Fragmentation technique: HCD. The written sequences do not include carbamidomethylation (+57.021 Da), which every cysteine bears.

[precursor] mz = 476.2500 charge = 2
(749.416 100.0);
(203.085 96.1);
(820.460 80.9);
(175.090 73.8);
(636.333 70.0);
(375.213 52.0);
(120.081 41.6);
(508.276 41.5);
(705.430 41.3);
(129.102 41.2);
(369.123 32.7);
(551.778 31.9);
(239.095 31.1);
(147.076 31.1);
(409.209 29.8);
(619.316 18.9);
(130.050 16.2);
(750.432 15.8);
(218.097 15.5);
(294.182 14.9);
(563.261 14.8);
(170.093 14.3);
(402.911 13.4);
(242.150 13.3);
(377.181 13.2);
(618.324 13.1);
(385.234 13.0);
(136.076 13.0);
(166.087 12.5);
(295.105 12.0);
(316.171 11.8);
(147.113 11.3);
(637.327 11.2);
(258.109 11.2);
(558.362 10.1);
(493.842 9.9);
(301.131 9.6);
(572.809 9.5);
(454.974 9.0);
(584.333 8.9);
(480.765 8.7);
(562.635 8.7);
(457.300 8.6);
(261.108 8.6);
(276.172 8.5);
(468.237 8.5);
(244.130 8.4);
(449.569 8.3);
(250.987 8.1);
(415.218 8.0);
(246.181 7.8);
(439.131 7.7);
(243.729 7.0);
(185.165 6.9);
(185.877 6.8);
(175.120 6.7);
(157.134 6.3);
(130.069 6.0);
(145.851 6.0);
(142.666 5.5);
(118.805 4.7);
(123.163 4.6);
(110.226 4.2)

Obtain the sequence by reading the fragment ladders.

Precursor m/z 476.2500 at 2+ works out to 950.485 Da neutral mass.

y ladder, starting at 19.018 for water plus a proton, read from the C-terminus:
y1 166.087: +147.069 = F
y2 294.182: +128.095 = K
y3 409.209: +115.027 = D
y4 508.276: +99.067 = V
y5 636.333: +128.057 = Q
y6 749.416: +113.083 = L/I
y7 820.460: +71.044 = A
Remaining mass between the last y ion and MH+: 131.03 = M

Stepping through the b ions from the N-terminus, beginning from a proton (1.007):
b2 203.085: +202.078 = a gap (could be A + M, or D + S, or T + T, in either order)
b3 316.171: +113.086 = L/I

The peptide assignment is MAIQVDKF, for which the calculated mass is 950.490 Da. The ladders do not distinguish L from I.

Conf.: fairly high, 90%
What each peak is: 120.08 -> imm(F), 166.09 -> y1, 175.09 -> a2, 203.09 -> b2, 242.15 -> internal-IQ, 244.13 -> internal-DK, 276.17 -> y2-H2O, 294.18 -> y2, 316.17 -> b3, 375.21 -> y6^2, 409.21 -> y3, 508.28 -> y4, 618.32 -> y5-H2O, 619.32 -> y5-NH3, 636.33 -> y5, 749.42 -> y6, 820.46 -> y7